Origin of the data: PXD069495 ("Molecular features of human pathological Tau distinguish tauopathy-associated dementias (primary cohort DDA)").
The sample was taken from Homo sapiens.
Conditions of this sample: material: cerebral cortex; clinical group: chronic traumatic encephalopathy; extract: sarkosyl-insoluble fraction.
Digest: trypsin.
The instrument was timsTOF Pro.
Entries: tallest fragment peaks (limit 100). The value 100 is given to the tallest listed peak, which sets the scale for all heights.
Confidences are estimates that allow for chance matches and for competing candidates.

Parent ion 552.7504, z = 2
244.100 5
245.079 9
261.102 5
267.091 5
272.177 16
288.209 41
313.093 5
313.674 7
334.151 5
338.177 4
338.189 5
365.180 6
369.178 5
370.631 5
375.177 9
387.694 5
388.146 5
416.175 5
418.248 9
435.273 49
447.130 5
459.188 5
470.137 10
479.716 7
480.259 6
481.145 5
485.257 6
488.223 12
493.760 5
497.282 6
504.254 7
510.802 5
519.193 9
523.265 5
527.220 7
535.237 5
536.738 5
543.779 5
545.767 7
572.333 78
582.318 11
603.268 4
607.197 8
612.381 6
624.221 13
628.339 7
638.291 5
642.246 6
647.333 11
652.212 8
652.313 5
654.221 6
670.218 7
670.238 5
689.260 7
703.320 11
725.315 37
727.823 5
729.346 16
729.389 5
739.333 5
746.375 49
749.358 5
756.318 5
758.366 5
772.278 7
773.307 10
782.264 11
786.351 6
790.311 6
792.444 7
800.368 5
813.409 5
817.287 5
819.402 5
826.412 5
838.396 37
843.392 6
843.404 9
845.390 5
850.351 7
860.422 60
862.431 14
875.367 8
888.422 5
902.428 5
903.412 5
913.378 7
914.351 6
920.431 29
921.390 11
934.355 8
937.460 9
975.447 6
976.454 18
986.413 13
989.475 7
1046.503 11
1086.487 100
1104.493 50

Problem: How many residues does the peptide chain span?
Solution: Its length is 8 residues.

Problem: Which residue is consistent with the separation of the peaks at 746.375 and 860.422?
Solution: The gap amounts to 114.047; the matching residue is asparagine (N) at residue mass 114.043.

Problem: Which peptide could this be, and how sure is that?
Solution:
  EDNC(+71.04)HFLR	0.99

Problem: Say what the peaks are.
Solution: y4 at 572.333, y6 at 860.422, precursor at 1104.493, y5 at 746.375, y3 at 435.273, y5-NH3 at 729.346, y7++ at 488.223, y3-NH3 at 418.248, b2 at 245.079, b5-H2O at 652.212, b5 at 670.218, y7-NH3++ at 479.716, y7 at 975.447, y6-NH3 at 843.392, y5-NH3++ at 365.180, b6 at 817.287

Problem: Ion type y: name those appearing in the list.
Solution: y3, y4, y5, y6 and y7.

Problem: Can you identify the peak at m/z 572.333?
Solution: Assignment for m/z 572.333: y4, i.e. the last 4 residues (HFLR), charge 1+.

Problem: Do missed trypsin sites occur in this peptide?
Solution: None were missed.